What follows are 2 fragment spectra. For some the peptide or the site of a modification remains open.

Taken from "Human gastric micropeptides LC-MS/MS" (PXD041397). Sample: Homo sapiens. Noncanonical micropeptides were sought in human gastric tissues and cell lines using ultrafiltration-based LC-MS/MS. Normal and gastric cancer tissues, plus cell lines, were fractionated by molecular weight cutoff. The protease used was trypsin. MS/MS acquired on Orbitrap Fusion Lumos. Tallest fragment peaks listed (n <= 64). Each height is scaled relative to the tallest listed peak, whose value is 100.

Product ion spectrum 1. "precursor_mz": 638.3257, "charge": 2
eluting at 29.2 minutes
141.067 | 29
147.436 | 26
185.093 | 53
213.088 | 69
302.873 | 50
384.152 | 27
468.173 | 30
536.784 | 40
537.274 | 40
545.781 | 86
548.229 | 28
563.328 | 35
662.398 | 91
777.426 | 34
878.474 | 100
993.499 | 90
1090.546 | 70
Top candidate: unidentified

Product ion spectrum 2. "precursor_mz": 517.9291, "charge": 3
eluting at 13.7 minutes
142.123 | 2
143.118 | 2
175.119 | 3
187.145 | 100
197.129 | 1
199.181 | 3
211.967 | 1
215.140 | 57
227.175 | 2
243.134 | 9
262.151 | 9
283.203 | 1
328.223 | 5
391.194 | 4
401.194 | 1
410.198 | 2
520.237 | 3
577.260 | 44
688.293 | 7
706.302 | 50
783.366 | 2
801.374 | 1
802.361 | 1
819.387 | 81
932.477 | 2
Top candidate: ATYRQLLEGEESR - 0.90
Protein match: Keratin, type II cytoskeletal 1b (KRT77, Q7Z794) | Position in protein: 464-476 | Stretches of unproven order: A1-Q5
Interpreted peaks: 819.39 = y7+; 215.14 = int(LE-CO); 706.30 = y6+; 577.26 = y5+; 262.15 = y2+; 243.13 = int(LE); 688.29 = y6-H2O+; 391.19 = y3+; 520.24 = y4+; 199.18 = int(LL-CO); 175.12 = y1+; 410.20 = y7++; 932.48 = y8+; 227.18 = int(LL); 802.36 = y7-NH3+; 801.37 = y7-H2O+; 401.19 = y7-H2O++